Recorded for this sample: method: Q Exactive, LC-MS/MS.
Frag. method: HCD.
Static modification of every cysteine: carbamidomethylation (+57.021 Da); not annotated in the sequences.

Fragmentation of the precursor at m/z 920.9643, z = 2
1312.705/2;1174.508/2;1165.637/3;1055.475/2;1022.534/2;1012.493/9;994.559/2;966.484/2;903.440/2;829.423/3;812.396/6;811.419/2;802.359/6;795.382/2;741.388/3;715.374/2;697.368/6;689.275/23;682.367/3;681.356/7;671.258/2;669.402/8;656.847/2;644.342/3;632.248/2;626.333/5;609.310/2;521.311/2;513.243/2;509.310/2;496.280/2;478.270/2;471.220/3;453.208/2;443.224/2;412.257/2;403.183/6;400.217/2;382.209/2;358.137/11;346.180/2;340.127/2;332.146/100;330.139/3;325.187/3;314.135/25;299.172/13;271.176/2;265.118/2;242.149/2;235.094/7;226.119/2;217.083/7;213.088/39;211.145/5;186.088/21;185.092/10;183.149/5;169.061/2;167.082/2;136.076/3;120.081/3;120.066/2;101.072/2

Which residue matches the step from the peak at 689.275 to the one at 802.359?
The interval measures 113.084 and matches leucine or isoleucine (L/I), residue mass 113.084.

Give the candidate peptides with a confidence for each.
GQILTMANPIIGN[Deamidated]GGAPDT (99%)

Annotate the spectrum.
120.066 y1 +T
235.094 y2 +D
332.146 y3 +P
403.183 y4 +A
632.248 y7 +N[Deamidated]GG
689.275 y8 +G
802.359 y9 +I
1012.493 y11 +PI
186.088 b2 +GQ
299.172 b3 +I
412.257 b4 +L
644.342 b6 +TM
715.374 b7 +A
829.423 b8 +N
217.083 y2-H2O
314.135 y3-H2O
671.258 y8-H2O
169.061 b2-NH3
496.280 b5-NH3
626.333 b6-H2O
697.368 b7-H2O
811.419 b8-H2O
812.396 b8-NH3
1022.534 b10-NH3
271.176 a3
183.149 int PI-CO
185.092 int PD-CO
211.145 int PI
213.088 int PD
226.119 int GAP
242.149 int QI
325.187 int NPI
346.180 int LTM
101.072 imm. Q

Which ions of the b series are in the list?
b2, b3, b4, b6, b7 and b8.

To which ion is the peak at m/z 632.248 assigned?
The signal at m/z 632.248 corresponds to y7, namely the last 7 residues (NGGAPDT), charge 1+.

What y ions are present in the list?
y1, y2, y3, y4, y7, y8, y9 and y11.

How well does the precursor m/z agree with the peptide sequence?
The deviation from the calculated m/z of 920.9591 is +5.6 ppm.